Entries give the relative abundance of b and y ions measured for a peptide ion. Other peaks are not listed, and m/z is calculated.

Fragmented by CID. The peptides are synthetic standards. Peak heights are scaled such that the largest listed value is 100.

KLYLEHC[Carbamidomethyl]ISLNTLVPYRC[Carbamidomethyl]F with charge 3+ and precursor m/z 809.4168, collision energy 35
842.9582 [100] [b14(2+)]
742.3341 [69] [y5]
793.4240 [34] [b13(2+)]
841.4025 [21] [y6]
736.8820 [15] [b12(2+)]
784.4352 [15] [b6]
686.3581 [8] [b11(2+)]
954.4866 [6] [y7]
629.3367 [4] [b10(2+)]
371.6707 [3] [y5(2+)]
1051.0668 [3] [b17(2+)]
1055.5343 [3] [y8]
1149.5741 [3] [y18(2+)]
1169.5771 [3] [y9]
529.2786 [2] [b8(2+)]
645.2814 [2] [y4]
647.3763 [2] [b5]
973.0162 [2] [b16(2+)]
1057.5499 [2] [b8]
482.2180 [1] [y3]
890.4371 [1] [y14(2+)]
891.4846 [1] [b15(2+)]
1093.0321 [1] [y17(2+)]
1257.6660 [1] [b10]

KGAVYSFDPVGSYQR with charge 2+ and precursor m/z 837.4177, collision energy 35
806.4155 [100] [y7]
868.4199 [58] [b8]
1155.5430 [22] [y10]
1318.6062 [20] [y11]
921.4424 [12] [y8]
1068.5109 [11] [y9]
610.2944 [7] [y5]
519.2925 [5] [b5]
753.3930 [5] [b7]
1545.7333 [5] [y14]
356.2292 [4] [b4]
1064.5411 [4] [b10]
606.3246 [3] [b6]
1417.6747 [3] [y12]
553.2729 [2] [y4]
466.2408 [1] [y3]
709.3628 [1] [y6]
773.3702 [1] [y14(2+)]
1208.5946 [1] [b12]
1488.7118 [1] [y13]
1499.7166 [1] [b14]

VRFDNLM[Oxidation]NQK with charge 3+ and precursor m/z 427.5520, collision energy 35
536.2497 [100] [y4]
373.2032 [54] [b6(2+)]
389.2143 [36] [y3]
632.3151 [32] [b5]
325.1705 [25] [y5(2+)]
567.7717 [20] [b9(2+)]
446.7209 [17] [b7(2+)]
316.6612 [15] [b5(2+)]
518.2722 [14] [b4]
268.6285 [8] [y4(2+)]
513.2397 [7] [y8(2+)]
649.3338 [7] [y5]
256.1768 [5] [b2]
382.1920 [5] [y6(2+)]
503.7424 [5] [b8(2+)]
745.3992 [5] [b6]
147.1128 [3] [y1]
259.6397 [2] [b4(2+)]
275.1714 [2] [y2]
439.7055 [2] [y7(2+)]
591.2902 [2] [y9(2+)]

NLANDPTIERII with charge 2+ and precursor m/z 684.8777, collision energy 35
619.3304 [100] [b11(2+)]
841.5142 [99] [y7]
1141.6212 [74] [y10]
1070.5841 [67] [y9]
530.3297 [55] [y4]
528.2413 [52] [b5]
627.8563 [45] [y11(2+)]
956.5411 [41] [y8]
562.7884 [39] [b10(2+)]
571.3142 [32] [y10(2+)]
228.1343 [26] [b2]
401.2871 [25] [y3]
299.1714 [20] [b3]
839.4258 [20] [b8]
968.4683 [18] [b9]
643.4138 [14] [y5]
1124.5695 [12] [b10]
413.2143 [9] [b4]
625.2940 [6] [b6]
726.3417 [5] [b7]
245.1860 [4] [y2]
744.4614 [4] [y6]
478.7742 [3] [y8(2+)]
535.7957 [3] [y9(2+)]
421.2607 [2] [y7(2+)]
1254.7052 [2] [y11]
372.7343 [1] [y6(2+)]
1237.6536 [1] [b11]

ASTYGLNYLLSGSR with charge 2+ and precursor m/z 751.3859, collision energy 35
1079.5844 [100] [y10]
406.2045 [95] [y4]
909.4789 [81] [y8]
519.2885 [69] [y5]
672.3513 [65] [y12(2+)]
632.3726 [54] [y6]
795.4359 [52] [y7]
1096.5674 [37] [b10]
319.1725 [27] [y3]
621.8275 [25] [y11(2+)]
1022.5629 [23] [y9]
983.4833 [21] [b9]
1183.5994 [20] [b11]
707.3359 [15] [b7]
870.3992 [15] [b8]
593.2930 [14] [b6]
1242.6477 [14] [y11]
715.8674 [6] [y13(2+)]
1327.6528 [5] [b13]
262.1510 [4] [y2]
423.1874 [4] [b4]
1240.6208 [4] [b12]
480.2089 [3] [b5]
540.2958 [3] [y10(2+)]
511.7851 [2] [y9(2+)]
1343.6954 [2] [y12]
260.1241 [1] [b3]
398.2216 [1] [y7(2+)]
455.2431 [1] [y8(2+)]

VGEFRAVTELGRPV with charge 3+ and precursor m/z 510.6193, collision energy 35
428.2616 [100] [y4]
715.8912 [52] [y13(2+)]
495.2562 [46] [b9(2+)]
551.7982 [39] [b10(2+)]
541.3456 [34] [y5]
687.3804 [34] [y12(2+)]
706.8859 [26] [b13(2+)]
771.4359 [22] [y7]
622.8591 [20] [y11(2+)]
670.3882 [20] [y6]
759.4148 [19] [b7]
430.7349 [17] [b8(2+)]
658.3595 [17] [b12(2+)]
380.2110 [15] [b7(2+)]
386.2216 [12] [y7(2+)]
989.5051 [11] [b9]
660.3464 [9] [b6]
371.2401 [7] [y3]
215.1390 [6] [y2]
271.1765 [6] [y5(2+)]
435.7558 [6] [y8(2+)]
549.3250 [5] [y10(2+)]
860.4625 [5] [b8]
335.6978 [4] [y6(2+)]
433.2082 [4] [b4]
471.2744 [4] [y9(2+)]
580.3090 [4] [b11(2+)]
157.0972 [3] [b2]
286.1397 [3] [b3]
589.3093 [3] [b5]
295.1583 [2] [b5(2+)]
330.6768 [2] [b6(2+)]